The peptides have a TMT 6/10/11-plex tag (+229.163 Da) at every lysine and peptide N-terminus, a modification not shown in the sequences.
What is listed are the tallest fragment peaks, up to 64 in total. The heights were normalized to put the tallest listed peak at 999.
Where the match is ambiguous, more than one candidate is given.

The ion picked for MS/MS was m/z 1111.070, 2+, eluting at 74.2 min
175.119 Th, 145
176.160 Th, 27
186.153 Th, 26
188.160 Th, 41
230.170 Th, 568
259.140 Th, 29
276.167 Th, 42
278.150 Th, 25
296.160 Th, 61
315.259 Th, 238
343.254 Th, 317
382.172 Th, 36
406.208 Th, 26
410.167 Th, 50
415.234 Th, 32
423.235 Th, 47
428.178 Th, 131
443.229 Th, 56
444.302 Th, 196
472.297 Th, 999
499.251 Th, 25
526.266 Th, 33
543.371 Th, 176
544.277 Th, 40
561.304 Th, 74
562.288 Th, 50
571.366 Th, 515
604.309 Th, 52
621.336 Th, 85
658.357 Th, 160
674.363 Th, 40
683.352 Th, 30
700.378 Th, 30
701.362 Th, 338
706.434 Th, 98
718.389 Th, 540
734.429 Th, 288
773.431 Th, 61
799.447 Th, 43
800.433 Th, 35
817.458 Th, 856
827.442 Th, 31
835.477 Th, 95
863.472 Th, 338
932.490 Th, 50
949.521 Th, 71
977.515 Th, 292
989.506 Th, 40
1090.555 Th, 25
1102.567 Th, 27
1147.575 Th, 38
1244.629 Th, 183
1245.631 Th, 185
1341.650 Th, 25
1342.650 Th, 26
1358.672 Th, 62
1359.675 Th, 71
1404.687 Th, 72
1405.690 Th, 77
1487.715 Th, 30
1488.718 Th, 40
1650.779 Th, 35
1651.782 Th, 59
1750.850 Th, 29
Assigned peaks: 175.119 = y1, 230.170 = intact tag, 259.140 = y2-NH3, 276.167 = y2, 278.150 = int. PPT-H2O, 296.160 = int. PPT, 315.259 = a1, 343.254 = b1, 406.208 = y3-NH3, 423.235 = y3, 428.178 = int. PGTGD, 443.229 = int. PPTF, 444.302 = a2, 472.297 = b2, 543.371 = a3, 544.277 = int. PPTFT, 571.366 = b3, 604.309 = y5-NH3, 621.336 = y5, 700.378 = y6-H2O, 701.362 = y6-NH3, 706.434 = a4, 718.389 = y6, 734.429 = b4, 799.447 = y7-H2O, 800.433 = y7-NH3, 817.458 = y7, 835.477 = a5, 863.472 = b5, 932.490 = y8, 949.521 = a6, 977.515 = b6, 989.506 = y9, 1090.555 = y10, 1102.567 = p-NH3++, 1147.575 = y11, 1244.629 = y12, 1245.631 = y12 isotope, 1341.650 = y13-NH3, 1342.650 = y13-NH3 isotope, 1358.672 = y13, 1359.675 = y13 isotope, 1404.687 = b11, 1405.690 = b11 isotope, 1487.715 = y14, 1488.718 = y14 isotope, 1650.779 = y15, 1651.782 = y15 isotope
Hits:
#1 LEVYENPGTGDVPPTFTR, near certain
PTMs: only the fixed ones; Formula: C97[13C]4H154N23[15N]O32; Calculated mass: 2220.1266 Da; Intensity explained: 91%; Cleavages seen: 16 of 17; Neutral mass: 2220.125 Da; Stretches of unproven order: P14-T15

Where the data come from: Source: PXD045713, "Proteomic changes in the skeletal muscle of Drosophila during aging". The biological material was derived from Drosophila melanogaster. Experimental condition: run type: fraction series; strain: w1118; material: thorax (skeletal muscle), male; mixed conditions: age 1 week and 8 weeks; fraction: 11. Proteolytic enzyme: trypsin. The mass spectrometer used was Orbitrap Fusion, with HCD as the fragmentation method.